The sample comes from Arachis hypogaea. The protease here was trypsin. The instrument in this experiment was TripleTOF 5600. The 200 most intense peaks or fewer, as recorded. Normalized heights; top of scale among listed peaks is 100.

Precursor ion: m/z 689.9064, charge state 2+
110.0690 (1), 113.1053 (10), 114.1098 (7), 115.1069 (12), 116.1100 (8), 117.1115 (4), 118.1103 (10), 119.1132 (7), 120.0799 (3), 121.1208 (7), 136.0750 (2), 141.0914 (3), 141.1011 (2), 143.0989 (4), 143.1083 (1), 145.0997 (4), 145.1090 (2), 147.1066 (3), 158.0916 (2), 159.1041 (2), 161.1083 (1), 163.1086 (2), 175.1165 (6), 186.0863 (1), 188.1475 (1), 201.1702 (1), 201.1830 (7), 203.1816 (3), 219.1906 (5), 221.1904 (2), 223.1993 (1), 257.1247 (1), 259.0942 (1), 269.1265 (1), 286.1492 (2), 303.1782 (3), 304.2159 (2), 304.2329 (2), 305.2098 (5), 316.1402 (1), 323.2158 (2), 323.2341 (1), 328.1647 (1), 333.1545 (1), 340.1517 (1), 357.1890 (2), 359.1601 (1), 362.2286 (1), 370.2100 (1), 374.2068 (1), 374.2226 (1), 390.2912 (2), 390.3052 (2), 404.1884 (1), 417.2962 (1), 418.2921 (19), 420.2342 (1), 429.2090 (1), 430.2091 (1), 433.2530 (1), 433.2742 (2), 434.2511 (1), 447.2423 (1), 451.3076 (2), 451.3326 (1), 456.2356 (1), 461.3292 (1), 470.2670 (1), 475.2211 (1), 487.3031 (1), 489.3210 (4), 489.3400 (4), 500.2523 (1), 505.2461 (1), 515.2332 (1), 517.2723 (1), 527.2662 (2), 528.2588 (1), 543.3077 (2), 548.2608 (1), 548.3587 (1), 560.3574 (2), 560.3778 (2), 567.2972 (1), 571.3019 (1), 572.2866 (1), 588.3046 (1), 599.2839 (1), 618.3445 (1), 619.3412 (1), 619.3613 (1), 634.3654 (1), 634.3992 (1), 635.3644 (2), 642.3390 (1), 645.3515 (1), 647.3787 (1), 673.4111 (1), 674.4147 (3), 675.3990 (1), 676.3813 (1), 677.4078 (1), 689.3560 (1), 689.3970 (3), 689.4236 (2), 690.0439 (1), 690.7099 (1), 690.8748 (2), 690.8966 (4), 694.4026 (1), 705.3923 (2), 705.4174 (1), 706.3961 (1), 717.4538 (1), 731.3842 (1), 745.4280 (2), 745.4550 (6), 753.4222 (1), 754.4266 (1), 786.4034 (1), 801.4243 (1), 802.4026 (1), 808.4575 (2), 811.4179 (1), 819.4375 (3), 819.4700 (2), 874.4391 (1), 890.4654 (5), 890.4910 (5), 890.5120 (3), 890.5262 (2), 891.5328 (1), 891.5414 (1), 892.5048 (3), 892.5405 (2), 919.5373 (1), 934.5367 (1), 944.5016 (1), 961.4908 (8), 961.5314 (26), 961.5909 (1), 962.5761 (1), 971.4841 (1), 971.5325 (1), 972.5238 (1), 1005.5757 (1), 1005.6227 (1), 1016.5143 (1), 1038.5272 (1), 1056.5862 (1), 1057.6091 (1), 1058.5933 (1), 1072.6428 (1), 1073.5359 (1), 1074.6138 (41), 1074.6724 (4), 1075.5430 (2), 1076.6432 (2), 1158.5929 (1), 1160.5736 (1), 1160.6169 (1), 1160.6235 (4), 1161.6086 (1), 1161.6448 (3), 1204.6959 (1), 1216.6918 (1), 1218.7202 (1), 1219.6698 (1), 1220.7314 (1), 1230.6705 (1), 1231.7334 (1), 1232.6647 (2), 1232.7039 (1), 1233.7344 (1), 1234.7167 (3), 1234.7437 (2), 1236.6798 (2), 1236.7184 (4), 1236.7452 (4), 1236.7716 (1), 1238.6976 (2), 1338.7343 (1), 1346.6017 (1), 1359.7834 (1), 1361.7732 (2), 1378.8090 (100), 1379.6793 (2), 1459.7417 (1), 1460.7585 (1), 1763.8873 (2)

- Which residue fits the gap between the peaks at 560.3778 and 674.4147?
  The observed gap, 114.0369, agrees with the residue mass of asparagine (N), 114.0429.

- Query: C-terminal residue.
  Arginine [R].

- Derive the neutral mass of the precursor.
  The expression (m/z − 1.00728) × 2 evaluates to 1377.798 Da.

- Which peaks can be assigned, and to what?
  175.1165 y1, 303.1782 y2, 374.2226 y3, 487.3031 y4, 634.3654 y5, 705.3923 y6, 819.4375 y7, 890.4910 y8, 961.5314 y9, 418.2921 b1, 489.3400 b2, 560.3778 b3, 674.4147 b4, 745.4550 b5, 892.5048 b6, 1005.6227 b7, 1076.6432 b8, 1204.6959 b9, 158.0916 y1-17, 286.1492 y2-17, 357.1890 y3-17, 470.2670 y4-17, 944.5016 y9-17, 390.3052 a1, 717.4538 a5, 1378.8090 prec, 257.1247 int(AAN), 328.1647 int(AANA), 333.1545 int(NAF), 113.1053 reporter ion, 114.1098 reporter ion, 115.1069 reporter ion, 116.1100 reporter ion, 117.1115 reporter ion, 118.1103 reporter ion, 119.1132 reporter ion, 121.1208 reporter ion, 706.3961 y6 13C

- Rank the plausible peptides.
  1. [iTRAQ8plex]-LAANAFLAQR (confidence 99%)

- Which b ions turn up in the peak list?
  b1, b2, b3, b4, b5, b6, b7, b8 and b9.

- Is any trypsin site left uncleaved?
  No.

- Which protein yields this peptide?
  UDP-glucose 6-dehydrogenase (Ahy_A04g017558, A0A445DBF2), residues 227 to 236; number of other genes with the same peptide: 4.